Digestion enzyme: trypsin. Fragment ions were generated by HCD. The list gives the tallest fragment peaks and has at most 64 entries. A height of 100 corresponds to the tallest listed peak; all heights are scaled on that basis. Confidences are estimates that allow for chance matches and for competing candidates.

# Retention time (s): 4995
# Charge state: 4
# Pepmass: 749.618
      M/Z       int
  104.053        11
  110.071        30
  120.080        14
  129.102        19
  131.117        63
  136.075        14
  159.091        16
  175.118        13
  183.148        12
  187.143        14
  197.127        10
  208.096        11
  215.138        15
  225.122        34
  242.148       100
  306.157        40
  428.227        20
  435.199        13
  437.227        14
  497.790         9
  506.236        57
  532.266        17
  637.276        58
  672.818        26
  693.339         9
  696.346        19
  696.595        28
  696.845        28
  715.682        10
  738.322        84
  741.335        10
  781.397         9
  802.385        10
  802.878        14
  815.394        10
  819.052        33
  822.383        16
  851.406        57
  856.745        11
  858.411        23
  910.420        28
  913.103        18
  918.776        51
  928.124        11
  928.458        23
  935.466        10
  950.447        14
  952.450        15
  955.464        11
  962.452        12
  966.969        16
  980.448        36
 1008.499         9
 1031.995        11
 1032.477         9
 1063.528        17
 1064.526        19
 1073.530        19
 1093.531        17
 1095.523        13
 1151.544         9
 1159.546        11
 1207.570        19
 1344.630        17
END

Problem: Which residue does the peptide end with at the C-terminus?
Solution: R, that is, arginine.

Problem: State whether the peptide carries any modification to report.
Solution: Nope.

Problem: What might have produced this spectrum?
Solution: LQWLHQQELSEMKHNLELTMAEMR (99%)

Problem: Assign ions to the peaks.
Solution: 175.12 is y1; 306.16 is y2; 435.20 is y3; 506.24 is y4; 637.28 is y5; 738.32 is y6; 851.41 is y7; 980.45 is y8; 1093.53 is y9; 1207.57 is y10; 1344.63 is y11; 672.82 is y11²⁺; 802.39 is y13²⁺; 910.42 is y15²⁺; 966.97 is y16²⁺; 1095.52 is y18²⁺; 1159.55 is y19²⁺; 819.05 is y20³⁺; 856.75 is y21³⁺; 918.78 is y22³⁺; 242.15 is b2; 428.23 is b3; 1063.53 is b8; 532.27 is b8²⁺; 696.85 is b11²⁺; 1008.50 is b16²⁺; 715.68 is b17³⁺; 225.12 is b2-NH3; 187.14 is internal LT-CO; 197.13 is internal LT-H2O; 215.14 is internal LT; 437.23 is internal WLH; 104.05 is imm M; 110.07 is imm H; 159.09 is imm W; 1064.53 is b8 iso1

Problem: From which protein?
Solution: MYND-type zinc finger-containing chromatin reader ZMYND8 (ZMYND8, Q9ULU4), residues 970 to 993.

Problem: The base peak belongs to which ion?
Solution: m/z 242.148, ion b2, the first 2 residues (LQ), charge 1+.

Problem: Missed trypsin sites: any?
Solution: Cleavage did not occur after K13; the total is 1.

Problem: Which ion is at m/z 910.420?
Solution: m/z 910.420 is identified as y15²⁺, representing the last 15 residues (SEMKHNLELTMAEMR), charge 2+.